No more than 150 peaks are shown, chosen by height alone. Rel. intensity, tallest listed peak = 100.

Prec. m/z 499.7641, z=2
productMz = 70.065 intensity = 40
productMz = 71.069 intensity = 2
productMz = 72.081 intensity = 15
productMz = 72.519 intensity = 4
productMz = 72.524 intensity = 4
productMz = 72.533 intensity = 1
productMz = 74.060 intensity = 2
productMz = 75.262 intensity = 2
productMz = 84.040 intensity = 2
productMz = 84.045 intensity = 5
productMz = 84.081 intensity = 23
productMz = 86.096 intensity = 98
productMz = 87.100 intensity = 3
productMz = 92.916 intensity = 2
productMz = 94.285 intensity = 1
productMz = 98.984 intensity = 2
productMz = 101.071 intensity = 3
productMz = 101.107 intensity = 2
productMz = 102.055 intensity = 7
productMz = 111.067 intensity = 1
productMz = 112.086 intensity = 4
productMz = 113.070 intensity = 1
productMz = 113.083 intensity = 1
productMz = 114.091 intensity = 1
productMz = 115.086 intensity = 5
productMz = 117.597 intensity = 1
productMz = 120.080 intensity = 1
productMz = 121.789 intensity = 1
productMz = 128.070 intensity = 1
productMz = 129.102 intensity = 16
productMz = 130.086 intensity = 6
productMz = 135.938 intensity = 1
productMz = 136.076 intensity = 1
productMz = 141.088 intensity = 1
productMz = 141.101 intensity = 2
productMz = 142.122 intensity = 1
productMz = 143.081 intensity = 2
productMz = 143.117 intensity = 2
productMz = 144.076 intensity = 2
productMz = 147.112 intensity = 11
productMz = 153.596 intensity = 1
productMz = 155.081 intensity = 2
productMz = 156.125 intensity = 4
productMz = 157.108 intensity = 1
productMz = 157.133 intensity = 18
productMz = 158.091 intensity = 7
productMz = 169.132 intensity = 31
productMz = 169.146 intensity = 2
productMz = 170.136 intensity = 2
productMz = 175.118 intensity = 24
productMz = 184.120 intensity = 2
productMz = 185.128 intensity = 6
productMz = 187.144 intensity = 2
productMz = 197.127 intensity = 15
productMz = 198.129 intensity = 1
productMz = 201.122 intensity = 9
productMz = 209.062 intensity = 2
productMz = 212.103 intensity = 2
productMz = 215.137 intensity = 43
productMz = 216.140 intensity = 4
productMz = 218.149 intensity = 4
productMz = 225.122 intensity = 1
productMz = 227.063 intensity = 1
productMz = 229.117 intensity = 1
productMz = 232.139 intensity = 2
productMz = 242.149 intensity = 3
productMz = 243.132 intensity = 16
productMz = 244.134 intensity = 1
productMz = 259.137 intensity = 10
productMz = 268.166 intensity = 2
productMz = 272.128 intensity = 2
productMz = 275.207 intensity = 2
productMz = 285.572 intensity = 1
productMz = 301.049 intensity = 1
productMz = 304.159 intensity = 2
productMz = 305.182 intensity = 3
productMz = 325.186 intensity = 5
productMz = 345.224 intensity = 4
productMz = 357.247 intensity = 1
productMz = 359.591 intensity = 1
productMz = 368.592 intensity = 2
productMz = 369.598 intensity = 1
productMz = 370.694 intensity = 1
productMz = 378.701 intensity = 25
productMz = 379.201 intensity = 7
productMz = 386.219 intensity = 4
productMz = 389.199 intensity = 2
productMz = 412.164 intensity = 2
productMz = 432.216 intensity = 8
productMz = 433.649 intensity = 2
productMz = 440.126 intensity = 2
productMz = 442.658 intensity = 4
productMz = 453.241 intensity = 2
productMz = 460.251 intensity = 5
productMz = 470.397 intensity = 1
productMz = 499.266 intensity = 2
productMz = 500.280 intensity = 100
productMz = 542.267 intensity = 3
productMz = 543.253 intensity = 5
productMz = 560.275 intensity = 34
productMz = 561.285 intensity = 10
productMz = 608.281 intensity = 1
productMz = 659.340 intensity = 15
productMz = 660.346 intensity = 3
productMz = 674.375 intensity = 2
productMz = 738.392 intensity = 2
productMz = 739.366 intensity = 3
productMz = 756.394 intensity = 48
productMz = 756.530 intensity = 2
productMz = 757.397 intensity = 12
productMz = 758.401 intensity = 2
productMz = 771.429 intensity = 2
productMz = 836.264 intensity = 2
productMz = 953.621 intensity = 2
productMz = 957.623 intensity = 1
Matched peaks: y1 +R 175.118 | y2 +E 304.159 | y3 +Q 432.216 | y4 +Q 560.275 | y5 +V 659.340 | y6 +P 756.394 | y6^2+ 378.701 | b2 +IE 243.132 | y1-H2O 157.108 | y1-NH3 158.091 | y4-H2O 542.267 | y4-NH3 543.253 | y4-NH3^2+ 272.128 | y6-NH3 739.366 | b2-H2O 225.122 | a2 215.137 | internal-PV-CO 169.132 | internal-PV 197.127 | internal-PVQ 325.186 | internal-PVQQ 453.241 | imm(P) 70.065 | imm(V) 72.081 | imm(E-H2O) 84.045 | imm(L/I) 86.096 | imm(Q) 101.071 | imm(E) 102.055 | imm(R-NH3) 112.086 | imm(P) iso1 71.069 | imm(L/I) iso1 87.100 | internal-PV-CO iso1 170.136 | internal-PV iso1 198.129 | a2 iso1 216.140 | b2 iso1 244.134 | y6^2+ iso1 379.201 | y5 iso1 660.346 | y6 iso1 757.397 | y6 iso2 758.401
Assignment: IEPVQQER
Confidence: 99%
Modified residues: none
Calculated mass: 997.5193 Da
Precursor mass error: -5.6 ppm
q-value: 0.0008
Organism: Nitrospira moscoviensis
Observed mass: 997.514 Da

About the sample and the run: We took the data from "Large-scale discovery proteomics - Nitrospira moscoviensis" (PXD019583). The sample material stems from Nitrospira moscoviensis. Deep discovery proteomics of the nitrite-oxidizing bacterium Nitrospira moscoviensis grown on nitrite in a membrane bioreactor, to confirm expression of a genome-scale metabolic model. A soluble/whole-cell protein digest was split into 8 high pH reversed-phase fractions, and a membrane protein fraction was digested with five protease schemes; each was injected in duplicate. Sample conditions: run type: fraction series; strain: M-1; genome: NZ_CP011801.1; material: cells; medium: NOB mineral salts medium with nitrite; setting: membrane bioreactor, steady state; extract: soluble protein fraction, high pH reversed-phase fractionated; fraction: high pH fraction 1. Cleaved with trypsin. Spectra from Q Exactive.